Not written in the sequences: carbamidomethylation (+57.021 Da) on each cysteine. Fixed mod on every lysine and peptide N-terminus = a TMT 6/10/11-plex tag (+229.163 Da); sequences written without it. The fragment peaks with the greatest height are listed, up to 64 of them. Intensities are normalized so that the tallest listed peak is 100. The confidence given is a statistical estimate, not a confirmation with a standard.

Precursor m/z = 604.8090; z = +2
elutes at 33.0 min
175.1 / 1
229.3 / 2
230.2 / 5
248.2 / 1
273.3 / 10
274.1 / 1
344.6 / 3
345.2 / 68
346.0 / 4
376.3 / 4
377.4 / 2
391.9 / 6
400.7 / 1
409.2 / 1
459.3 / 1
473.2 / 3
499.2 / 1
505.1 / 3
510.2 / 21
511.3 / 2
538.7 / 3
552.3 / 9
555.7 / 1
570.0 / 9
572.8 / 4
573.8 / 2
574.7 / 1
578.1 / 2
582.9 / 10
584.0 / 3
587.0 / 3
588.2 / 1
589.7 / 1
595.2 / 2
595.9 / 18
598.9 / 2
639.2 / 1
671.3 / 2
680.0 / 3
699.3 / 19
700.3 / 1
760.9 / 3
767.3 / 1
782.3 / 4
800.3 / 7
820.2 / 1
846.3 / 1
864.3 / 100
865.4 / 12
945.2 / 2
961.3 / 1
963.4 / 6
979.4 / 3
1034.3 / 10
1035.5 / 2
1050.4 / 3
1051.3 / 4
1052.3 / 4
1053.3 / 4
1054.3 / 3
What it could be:
#1 DPGAETYAR (very high, 99%)
Mods: only the fixed ones; Elemental formula: C49[13C]4H82N13[15N]O18; Monoisotopic mass: 1207.6036 Da; Precursor mass error: -0.1 ppm; Share of listed intensity explained: 70%; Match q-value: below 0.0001; Species: Mus musculus
Assigned peaks:
175.1 / 1 (?)
229.3 / 2 (?)
230.2 / 5 (?)
248.2 / 1 (?)
273.3 / 10 (?)
274.1 / 1 (?)
344.6 / 3 (?)
345.2 / 68 (b1)
346.0 / 4 (?)
376.3 / 4 (?)
377.4 / 2 (?)
391.9 / 6 (?)
400.7 / 1 (?)
409.2 / 1 (?)
459.3 / 1 (?)
473.2 / 3 (?)
499.2 / 1 (?)
505.1 / 3 (?)
510.2 / 21 (y4)
511.3 / 2 (y4 13C)
538.7 / 3 (?)
552.3 / 9 (b4-H2O)
555.7 / 1 (?)
570.0 / 9 (b4)
572.8 / 4 (?)
573.8 / 2 (?)
574.7 / 1 (?)
578.1 / 2 (?)
582.9 / 10 (?)
584.0 / 3 (?)
587.0 / 3 (?)
588.2 / 1 (?)
589.7 / 1 (?)
595.2 / 2 (?)
595.9 / 18 (precursor-H2O++)
598.9 / 2 (?)
639.2 / 1 (?)
671.3 / 2 (?)
680.0 / 3 (?)
699.3 / 19 (b5)
700.3 / 1 (b5 13C)
760.9 / 3 (?)
767.3 / 1 (?)
782.3 / 4 (b6-H2O)
800.3 / 7 (b6)
820.2 / 1 (?)
846.3 / 1 (?)
864.3 / 100 (y8)
865.4 / 12 (y8 13C)
945.2 / 2 (?)
961.3 / 1 (?)
963.4 / 6 (b7)
979.4 / 3 (?)
1034.3 / 10 (b8)
1035.5 / 2 (?)
1050.4 / 3 (?)
1051.3 / 4 (?)
1052.3 / 4 (?)
1053.3 / 4 (?)
1054.3 / 3 (?)

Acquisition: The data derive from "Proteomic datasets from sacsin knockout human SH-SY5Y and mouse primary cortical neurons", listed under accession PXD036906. Sampled organism(s): Mus musculus. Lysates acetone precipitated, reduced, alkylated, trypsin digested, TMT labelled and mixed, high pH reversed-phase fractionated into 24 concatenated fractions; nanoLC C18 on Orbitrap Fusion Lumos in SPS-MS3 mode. Proteolytic enzyme: trypsin. Fragmentation used: CID. Fragment masses are of low resolution, good to about 0.5 m/z.